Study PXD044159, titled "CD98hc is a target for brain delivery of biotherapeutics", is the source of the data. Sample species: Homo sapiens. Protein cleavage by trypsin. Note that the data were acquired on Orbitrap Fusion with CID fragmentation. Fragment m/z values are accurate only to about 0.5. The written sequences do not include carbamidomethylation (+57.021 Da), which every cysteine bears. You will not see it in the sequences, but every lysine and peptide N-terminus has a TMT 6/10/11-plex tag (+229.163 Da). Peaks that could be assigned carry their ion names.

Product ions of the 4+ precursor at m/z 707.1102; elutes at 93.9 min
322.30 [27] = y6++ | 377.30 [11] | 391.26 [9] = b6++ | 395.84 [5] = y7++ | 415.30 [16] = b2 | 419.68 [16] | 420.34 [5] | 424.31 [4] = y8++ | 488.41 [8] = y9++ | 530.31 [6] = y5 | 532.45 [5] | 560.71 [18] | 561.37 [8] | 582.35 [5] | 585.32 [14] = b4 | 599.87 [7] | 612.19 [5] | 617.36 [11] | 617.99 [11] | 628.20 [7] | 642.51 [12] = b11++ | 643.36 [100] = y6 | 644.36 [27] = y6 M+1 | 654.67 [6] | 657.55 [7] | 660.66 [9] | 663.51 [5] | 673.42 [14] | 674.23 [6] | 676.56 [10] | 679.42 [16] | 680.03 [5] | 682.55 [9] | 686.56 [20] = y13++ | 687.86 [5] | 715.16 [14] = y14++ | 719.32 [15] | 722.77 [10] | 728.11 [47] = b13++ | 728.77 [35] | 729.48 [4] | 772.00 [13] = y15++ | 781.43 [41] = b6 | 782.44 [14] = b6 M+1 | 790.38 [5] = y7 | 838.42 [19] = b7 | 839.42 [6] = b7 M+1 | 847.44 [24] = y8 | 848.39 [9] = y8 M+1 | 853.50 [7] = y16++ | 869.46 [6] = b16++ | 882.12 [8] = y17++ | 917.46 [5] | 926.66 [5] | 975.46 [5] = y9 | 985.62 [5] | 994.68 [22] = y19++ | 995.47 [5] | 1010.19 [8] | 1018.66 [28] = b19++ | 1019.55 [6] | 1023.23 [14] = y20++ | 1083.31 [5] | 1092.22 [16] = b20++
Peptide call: GQP(ox)GPVGPQGYNGP(ox)P(ox)GLQGFP(ox)GLQGR (fair)
Observed mass: 2824.412 Da